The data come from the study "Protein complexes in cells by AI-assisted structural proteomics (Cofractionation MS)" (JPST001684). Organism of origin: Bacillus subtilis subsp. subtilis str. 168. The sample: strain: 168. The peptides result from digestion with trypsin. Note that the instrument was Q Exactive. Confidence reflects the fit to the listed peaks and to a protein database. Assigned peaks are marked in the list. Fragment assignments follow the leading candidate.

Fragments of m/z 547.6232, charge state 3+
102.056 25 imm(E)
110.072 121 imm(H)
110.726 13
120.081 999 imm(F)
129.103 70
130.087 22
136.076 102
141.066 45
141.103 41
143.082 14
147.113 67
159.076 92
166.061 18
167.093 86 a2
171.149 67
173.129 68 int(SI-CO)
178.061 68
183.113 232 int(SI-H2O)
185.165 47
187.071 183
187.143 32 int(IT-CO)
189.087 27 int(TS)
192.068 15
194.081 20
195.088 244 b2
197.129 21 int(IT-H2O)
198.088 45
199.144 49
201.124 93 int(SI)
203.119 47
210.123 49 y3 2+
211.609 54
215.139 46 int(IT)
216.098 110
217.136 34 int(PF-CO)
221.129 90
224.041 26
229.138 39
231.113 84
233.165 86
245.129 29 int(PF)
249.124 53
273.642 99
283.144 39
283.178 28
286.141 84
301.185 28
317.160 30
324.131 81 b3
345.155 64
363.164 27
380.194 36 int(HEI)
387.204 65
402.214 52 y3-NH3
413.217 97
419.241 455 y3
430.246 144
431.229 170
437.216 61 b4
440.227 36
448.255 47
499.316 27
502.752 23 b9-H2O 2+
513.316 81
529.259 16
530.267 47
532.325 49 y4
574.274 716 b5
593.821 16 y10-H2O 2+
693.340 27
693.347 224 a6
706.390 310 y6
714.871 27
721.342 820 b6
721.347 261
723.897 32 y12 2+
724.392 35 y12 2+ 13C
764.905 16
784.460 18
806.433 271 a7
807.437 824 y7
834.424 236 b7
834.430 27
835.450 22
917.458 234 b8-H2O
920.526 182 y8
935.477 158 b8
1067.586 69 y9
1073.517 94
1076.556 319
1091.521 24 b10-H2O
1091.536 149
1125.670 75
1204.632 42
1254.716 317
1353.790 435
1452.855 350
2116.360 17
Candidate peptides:
* GHEIHFITSSIPFR	0.99
Mods: none
Chemical formula: C76H113N21O20
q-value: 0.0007
Protein match: N-acetyl-alpha-D-glucosaminyl L-malate synthase (bshA, P42982)
Residues: 32-45
Measured neutral mass: 1639.848 Da
Residues whose order the peaks leave open: G1-H2, P12-R14